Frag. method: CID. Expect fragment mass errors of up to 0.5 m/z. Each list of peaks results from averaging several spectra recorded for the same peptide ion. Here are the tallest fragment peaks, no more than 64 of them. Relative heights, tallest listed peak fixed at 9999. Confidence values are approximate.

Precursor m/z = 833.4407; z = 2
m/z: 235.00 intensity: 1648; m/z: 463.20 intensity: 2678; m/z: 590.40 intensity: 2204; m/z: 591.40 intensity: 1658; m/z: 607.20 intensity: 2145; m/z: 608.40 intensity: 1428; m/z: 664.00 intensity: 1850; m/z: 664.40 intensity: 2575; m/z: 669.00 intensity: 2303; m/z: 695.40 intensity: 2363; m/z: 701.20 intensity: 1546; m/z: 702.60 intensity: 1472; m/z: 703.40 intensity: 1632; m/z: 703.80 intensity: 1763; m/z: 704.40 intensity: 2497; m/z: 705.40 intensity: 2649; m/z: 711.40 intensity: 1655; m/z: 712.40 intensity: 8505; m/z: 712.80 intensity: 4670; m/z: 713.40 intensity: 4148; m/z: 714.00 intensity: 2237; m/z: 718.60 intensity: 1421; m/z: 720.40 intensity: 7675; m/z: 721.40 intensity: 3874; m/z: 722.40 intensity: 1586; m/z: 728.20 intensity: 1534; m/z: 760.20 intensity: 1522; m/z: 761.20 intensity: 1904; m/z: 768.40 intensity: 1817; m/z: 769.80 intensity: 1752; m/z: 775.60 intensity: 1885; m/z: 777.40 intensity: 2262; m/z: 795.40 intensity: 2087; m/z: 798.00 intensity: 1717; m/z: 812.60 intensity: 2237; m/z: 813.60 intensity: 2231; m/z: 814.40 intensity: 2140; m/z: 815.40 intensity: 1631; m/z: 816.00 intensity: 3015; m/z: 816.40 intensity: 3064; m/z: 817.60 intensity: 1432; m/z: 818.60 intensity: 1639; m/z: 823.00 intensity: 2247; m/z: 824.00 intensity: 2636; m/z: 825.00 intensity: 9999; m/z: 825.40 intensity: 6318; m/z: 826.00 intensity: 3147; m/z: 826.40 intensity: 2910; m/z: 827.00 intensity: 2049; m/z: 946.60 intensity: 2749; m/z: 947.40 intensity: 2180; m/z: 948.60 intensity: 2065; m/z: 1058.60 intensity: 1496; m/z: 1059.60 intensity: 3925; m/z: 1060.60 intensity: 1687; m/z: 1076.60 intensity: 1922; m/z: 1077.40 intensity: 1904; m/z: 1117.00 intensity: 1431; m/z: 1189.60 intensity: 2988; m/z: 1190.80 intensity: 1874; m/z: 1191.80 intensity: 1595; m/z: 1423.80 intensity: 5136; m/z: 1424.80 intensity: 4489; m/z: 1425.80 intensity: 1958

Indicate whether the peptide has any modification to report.
No.

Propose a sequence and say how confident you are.
NKPHIQLDIGSGQMK (secure)

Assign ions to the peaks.
- 463.20: y4
- 607.20: y6
- 720.40: y7
- 1076.60: y10
- 1189.60: y11
- 664.00: y12 2+
- 1423.80: y13
- 712.40: y13 2+
- 590.40: b5
- 946.60: b8
- 1059.60: b9
- 703.40: y7-NH3 or y13-H2O 2+
- 825.40: precursor-NH3 2+
- 721.40: y7 isotope
- 1060.60: b9 isotope
- 1424.80: y13 isotope

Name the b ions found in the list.
b5, b8 and b9.